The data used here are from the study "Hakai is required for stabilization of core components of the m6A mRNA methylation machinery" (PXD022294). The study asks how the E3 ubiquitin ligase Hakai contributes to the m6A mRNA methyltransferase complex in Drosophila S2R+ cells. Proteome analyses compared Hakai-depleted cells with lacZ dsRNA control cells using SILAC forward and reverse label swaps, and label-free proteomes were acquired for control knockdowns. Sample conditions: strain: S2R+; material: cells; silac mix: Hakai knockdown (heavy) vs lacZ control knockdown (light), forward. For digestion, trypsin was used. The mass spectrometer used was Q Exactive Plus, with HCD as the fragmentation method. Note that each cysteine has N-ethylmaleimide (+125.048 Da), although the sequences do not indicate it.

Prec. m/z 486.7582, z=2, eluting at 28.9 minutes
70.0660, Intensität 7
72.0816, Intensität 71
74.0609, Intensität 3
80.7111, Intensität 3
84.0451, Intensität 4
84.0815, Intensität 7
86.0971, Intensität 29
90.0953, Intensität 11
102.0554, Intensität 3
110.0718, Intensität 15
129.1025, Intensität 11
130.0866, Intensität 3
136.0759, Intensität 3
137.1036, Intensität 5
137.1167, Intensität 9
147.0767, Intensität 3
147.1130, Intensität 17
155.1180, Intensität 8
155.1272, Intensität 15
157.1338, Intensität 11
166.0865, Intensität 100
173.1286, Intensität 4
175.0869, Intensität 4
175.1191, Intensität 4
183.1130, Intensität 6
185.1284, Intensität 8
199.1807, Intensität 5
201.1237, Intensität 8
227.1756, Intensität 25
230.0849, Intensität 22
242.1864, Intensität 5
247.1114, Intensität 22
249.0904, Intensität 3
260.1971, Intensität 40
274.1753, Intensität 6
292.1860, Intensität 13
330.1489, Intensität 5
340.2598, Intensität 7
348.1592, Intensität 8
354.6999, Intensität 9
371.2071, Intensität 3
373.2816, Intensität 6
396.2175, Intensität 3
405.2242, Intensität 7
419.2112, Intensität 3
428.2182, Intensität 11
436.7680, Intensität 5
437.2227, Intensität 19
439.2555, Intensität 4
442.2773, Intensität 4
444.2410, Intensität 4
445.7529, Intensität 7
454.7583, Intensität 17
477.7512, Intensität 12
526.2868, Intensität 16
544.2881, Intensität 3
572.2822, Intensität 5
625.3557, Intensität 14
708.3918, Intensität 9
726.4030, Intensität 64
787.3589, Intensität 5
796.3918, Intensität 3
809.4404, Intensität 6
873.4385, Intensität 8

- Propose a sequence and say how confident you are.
  VM[+15.9949]TVSFHK[+8.0142], 0.99

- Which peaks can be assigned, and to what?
  155.13: y1
292.19: y2
439.26: y3
526.29: y4
625.36: y5
726.40: y6
873.44: y7
437.22: y7²⁺
247.11: b2
348.16: b3
137.12: y1-H2O
274.18: y2-H2O
708.39: y6-H2O
354.70: y6-H2O²⁺
809.44: y7-CH4SO
405.22: y7-CH4SO²⁺
428.22: y7-H2O²⁺
183.11: b2-CH4SO
330.15: b3-H2O
454.76: parent-CH4SO²⁺
477.75: parent-H2O²⁺
173.13: internal-TV-CO
201.12: internal-TV
249.09: internal-M[+15.9949]T
72.08: Imm-V
74.06: Imm-T
110.07: Imm-H